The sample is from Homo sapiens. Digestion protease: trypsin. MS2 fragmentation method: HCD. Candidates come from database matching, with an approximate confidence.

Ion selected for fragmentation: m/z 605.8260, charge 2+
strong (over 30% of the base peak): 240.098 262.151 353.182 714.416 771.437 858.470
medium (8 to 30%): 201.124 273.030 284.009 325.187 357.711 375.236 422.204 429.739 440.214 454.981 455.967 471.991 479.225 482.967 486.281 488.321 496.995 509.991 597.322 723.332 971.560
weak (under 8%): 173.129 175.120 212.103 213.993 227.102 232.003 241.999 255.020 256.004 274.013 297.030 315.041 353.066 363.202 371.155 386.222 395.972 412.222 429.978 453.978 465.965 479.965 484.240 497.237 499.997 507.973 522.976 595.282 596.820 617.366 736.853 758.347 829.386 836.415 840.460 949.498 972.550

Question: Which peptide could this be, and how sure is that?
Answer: (-17.03)-QQISGPELLSR
ID confidence: 99%
Lower-ranked matches: -

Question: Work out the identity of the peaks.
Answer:
| m/z | ion |
|---|---|
| 175.120 | y1 |
| 262.151 | y2 |
| 375.236 | y3 |
| 488.321 | y4 |
| 617.366 | y5 |
| 714.416 | y6 |
| 357.711 | y6++ |
| 771.437 | y7 |
| 386.222 | y7++ |
| 858.470 | y8 |
| 429.739 | y8++ |
| 971.560 | y9 |
| 486.281 | y9++ |
| 240.098 | b2 |
| 353.182 | b3 |
| 440.214 | b4 |
| 497.237 | b5 |
| 723.332 | b7 |
| 836.415 | b8 |
| 949.498 | b9 |
| 840.460 | y8-H2O |
| 422.204 | b4-H2O |
| 479.225 | b5-H2O |
| 212.103 | a2 |
| 325.187 | a3 |
| 412.222 | a4 |
| 596.820 | prec-H2O++ |
| 173.129 | int IS-CO |
| 201.124 | int IS |
| 227.102 | int PE |
| 371.155 | int SGPE |

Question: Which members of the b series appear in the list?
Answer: b2, b3, b4, b5, b7, b8 and b9.